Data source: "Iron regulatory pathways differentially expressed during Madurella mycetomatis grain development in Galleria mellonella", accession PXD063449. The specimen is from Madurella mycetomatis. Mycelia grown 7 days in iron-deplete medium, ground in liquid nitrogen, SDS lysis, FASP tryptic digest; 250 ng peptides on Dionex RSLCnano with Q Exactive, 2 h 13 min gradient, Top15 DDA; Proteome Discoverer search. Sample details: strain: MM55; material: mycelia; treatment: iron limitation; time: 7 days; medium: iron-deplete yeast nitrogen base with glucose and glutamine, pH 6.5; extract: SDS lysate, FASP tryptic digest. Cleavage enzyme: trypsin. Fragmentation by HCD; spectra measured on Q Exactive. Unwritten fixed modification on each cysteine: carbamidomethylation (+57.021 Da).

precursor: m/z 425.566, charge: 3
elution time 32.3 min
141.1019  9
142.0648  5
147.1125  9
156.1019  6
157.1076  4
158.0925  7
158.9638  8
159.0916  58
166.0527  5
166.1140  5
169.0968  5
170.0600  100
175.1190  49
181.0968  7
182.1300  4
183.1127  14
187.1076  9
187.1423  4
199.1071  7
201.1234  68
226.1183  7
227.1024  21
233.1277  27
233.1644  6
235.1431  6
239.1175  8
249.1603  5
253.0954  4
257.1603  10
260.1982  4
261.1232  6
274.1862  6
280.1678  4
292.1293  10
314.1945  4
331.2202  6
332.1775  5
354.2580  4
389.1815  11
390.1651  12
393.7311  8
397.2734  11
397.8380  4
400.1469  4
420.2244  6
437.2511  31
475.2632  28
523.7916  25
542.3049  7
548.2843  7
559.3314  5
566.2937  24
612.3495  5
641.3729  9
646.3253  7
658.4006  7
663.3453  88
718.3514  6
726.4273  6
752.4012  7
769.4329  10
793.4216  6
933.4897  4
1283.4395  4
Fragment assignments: 175.1190 y1, 331.2202 y2, 166.1140 y2^2+, 559.3314 y4, 280.1678 y4^2+, 658.4006 y5, 393.7311 y6^2+, 475.2632 y7^2+, 523.7916 y8^2+, 157.1076 y1-H2O, 158.0925 y1-NH3, 314.1945 y2-NH3, 542.3049 y4-NH3, 641.3729 y5-NH3, 769.4329 y6-NH3, 201.1234 a2, 389.1815 int. PYQ
Candidate sequences:
#1 DLPYQVVERR (0.99)
Modified residues: none | Formula: C56H91N17O17 | Cleavages seen: 7 of 9 | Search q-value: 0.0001 | Protein's organism: Madurella mycetomatis | Residues the ladder does not order: D1-L2, V7-E8